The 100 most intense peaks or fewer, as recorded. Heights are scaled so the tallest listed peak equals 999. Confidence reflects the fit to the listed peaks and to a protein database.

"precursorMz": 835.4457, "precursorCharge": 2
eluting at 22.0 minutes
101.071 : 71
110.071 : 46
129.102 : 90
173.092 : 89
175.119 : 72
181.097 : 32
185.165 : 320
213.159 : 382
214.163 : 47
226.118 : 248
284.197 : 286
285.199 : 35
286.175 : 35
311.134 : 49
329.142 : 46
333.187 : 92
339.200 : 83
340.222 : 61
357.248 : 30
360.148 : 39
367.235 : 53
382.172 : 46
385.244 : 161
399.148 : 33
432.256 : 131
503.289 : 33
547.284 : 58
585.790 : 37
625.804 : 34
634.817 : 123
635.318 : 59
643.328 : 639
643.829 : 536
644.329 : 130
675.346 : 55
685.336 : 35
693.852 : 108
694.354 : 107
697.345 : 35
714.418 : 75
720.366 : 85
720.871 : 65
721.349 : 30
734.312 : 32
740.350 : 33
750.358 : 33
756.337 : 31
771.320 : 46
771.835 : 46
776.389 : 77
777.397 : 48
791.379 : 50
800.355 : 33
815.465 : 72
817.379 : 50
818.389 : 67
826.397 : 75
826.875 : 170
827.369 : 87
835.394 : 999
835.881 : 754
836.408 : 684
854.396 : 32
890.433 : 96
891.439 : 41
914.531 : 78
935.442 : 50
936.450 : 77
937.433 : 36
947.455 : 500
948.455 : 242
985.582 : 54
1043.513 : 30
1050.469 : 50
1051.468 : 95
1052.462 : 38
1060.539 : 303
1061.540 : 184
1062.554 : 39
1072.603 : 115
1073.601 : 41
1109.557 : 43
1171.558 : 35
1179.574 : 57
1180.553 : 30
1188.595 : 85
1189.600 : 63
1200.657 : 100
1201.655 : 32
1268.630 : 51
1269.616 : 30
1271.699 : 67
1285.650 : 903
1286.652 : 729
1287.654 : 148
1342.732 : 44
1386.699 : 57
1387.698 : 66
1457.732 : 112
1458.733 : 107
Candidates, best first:
  VIATPQLGNTQDVSAR (confidence 0.99)
PTMs: none; Formula: C70H120N22O25; Calculated monoisotopic mass: 1668.8795 Da; From protein: Putative substrate-binding protein of aliphatic sulfonate ABC transporter (Amuc_0409, B2UND5); Residues: 149-164
Assigned peaks:
101.071 → immonium Q
173.092 → int AT
175.119 → y1
185.165 → a2
213.159 → b2
214.163 → b2 isotope
226.118 → int PQ
284.197 → b3
285.199 → b3 isotope
286.175 → int IAT
333.187 → y3
339.200 → int PQL
357.248 → a4
367.235 → b4-H2O
385.244 → b4
432.256 → y4
547.284 → y5
634.817 → y12-NH3^2
635.318 → y12-NH3^2 isotope
643.328 → y12^2
643.829 → y12^2 isotope
644.329 → y12^2 2nd isotope
675.346 → y6
685.336 → y13-NH3^2
693.852 → y13^2
694.354 → y13^2 isotope
720.366 → y14-H2O^2
720.871 → y14-H2O^2 isotope
776.389 → y7
777.397 → y7 isotope
890.433 → y8
891.439 → y8 isotope
947.455 → y9
948.455 → y9 isotope
1043.513 → y10-NH3
1060.539 → y10
1061.540 → y10 isotope
1188.595 → y11
1189.600 → y11 isotope
1268.630 → y12-NH3
1285.650 → y12
1286.652 → y12 isotope
1287.654 → y12 2nd isotope
1386.699 → y13
1387.698 → y13 isotope
1457.732 → y14
1458.733 → y14 isotope
Probably co-isolated: EAQAAQSAVTPVLETR [z=2] - y6 714.418, y7 815.465, y8 914.531, y10 1072.603, y11 1200.657, y12 1271.699, y13 1342.732

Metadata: Material from Akkermansia muciniphila ATCC BAA-835 was analysed. Sample conditions: strain: MucT (ATCC BAA-835); material: cells; medium: basal medium; treatment: vehicle control; time: 21 h. For digestion, trypsin was used. Spectra were acquired by HCD fragmentation; the instrument was Orbitrap Exploris 480.